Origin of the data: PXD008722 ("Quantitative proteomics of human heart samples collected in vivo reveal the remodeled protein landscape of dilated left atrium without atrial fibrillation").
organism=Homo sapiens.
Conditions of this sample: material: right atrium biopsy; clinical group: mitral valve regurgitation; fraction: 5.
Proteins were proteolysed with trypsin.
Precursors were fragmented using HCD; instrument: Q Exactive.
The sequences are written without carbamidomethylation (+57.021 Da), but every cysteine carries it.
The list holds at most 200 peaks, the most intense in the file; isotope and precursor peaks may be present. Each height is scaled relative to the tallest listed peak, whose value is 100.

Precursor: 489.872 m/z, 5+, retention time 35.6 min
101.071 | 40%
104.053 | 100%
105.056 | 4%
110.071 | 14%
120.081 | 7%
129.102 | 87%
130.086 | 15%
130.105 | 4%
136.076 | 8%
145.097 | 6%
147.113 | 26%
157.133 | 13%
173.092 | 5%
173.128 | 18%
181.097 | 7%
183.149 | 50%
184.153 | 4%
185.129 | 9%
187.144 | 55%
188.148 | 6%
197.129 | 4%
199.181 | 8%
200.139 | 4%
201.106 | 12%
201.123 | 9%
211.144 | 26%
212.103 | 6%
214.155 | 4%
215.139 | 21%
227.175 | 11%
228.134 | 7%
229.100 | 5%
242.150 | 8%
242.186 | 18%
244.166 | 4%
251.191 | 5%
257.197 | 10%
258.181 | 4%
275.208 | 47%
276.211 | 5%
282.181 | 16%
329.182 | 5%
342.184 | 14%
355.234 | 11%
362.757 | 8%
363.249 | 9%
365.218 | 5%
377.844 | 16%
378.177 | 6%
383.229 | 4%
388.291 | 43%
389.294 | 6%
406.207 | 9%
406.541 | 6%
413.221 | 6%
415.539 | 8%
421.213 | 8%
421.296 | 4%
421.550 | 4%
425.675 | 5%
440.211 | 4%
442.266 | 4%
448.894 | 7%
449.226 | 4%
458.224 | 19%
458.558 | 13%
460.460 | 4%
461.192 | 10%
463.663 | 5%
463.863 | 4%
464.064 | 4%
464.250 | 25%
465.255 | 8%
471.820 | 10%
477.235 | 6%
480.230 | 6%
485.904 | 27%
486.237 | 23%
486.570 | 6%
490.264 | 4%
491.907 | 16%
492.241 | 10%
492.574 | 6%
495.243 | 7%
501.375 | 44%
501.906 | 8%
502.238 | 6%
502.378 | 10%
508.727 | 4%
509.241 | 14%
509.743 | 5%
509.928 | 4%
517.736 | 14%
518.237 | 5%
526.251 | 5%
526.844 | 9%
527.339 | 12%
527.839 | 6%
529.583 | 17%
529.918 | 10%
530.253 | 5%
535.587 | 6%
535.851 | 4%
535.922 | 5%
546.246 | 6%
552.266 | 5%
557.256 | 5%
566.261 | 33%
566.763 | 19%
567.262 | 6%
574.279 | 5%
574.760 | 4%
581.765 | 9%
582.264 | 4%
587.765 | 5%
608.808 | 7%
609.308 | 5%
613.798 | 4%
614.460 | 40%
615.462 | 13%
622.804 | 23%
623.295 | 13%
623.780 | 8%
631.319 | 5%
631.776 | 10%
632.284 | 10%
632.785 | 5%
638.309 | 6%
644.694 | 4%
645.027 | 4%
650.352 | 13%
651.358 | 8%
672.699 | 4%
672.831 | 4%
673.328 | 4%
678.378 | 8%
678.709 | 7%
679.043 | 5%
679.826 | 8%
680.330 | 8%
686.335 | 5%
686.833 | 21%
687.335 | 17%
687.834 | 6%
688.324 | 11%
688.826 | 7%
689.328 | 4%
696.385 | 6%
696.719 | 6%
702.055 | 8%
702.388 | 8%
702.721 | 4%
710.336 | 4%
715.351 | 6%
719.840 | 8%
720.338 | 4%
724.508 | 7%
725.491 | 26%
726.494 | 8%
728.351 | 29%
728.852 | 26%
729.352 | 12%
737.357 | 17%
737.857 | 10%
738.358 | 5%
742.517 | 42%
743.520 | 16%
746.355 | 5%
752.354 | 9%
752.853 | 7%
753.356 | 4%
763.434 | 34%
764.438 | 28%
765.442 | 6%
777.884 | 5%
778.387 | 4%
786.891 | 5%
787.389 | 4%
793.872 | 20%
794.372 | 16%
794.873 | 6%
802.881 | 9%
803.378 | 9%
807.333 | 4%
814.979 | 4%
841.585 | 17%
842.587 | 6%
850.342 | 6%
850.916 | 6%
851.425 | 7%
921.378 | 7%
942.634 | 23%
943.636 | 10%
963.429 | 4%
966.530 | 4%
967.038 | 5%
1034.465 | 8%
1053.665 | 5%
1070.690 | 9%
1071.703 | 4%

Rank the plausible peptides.
MPLATSTDHGHNLQTVQLLIKK
Match confidence: confident
Also possible: nothing close

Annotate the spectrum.
  101.071 imm Q
  104.053 imm M
  105.056 imm M iso1
  110.071 imm H
  129.102 y1-H2O
  130.086 y1-NH3
  130.105 y1-H2O iso1
  147.113 y1
  201.106 a2
  229.100 b2
  251.191 y4++
  257.197 y2-H2O
  258.181 y2-NH3
  275.208 y2
  276.211 y2 iso1
  282.181 int(PLA)
  329.182 int(QTV)
  342.184 b3
  355.234 int(QLL)
  363.249 y6-NH3++
  383.229 int(PLAT)
  388.291 y3
  389.294 y3 iso1
  413.221 b4
  421.296 y7++
  442.266 int(LQTV)
  463.663 y21^5
  463.863 y21^5 iso1
  464.064 y21^5 iso2
  471.820 y8++
  501.375 y4
  501.906 b14+++
  502.238 b14+++ iso1
  502.378 y4 iso1
  526.844 y9-H2O++
  527.339 y9-NH3++
  527.839 y9-NH3++ iso1
  535.587 b15+++
  535.851 y9++
  535.922 b15+++ iso1
  574.760 b11++
  614.460 y5
  615.462 y5 iso1
  631.776 b12++
  632.284 b12++ iso1
  632.785 b12++ iso2
  644.694 y17+++
  645.027 y17+++ iso1
  678.378 y18+++
  678.709 y18+++ iso1
  679.043 y18+++ iso2
  688.324 b13++
  688.826 b13++ iso1
  689.328 b13++ iso2
  702.055 y19+++
  702.388 y19+++ iso1
  702.721 y19+++ iso2
  725.491 y6-NH3
  726.494 y6-NH3 iso1
  742.517 y6
  743.520 y6 iso1
  752.354 b14++
  752.853 b14++ iso1
  753.356 b14++ iso2
  793.872 b15-H2O++
  794.372 b15-H2O++ iso1
  794.873 b15-H2O++ iso2
  802.881 b15++
  803.378 b15++ iso1
  814.979 y14++
  841.585 y7
  842.587 y7 iso1
  942.634 y8
  943.636 y8 iso1
  966.530 y17++
  967.038 y17++ iso1
  1053.665 y9-NH3
  1070.690 y9
  1071.703 y9 iso1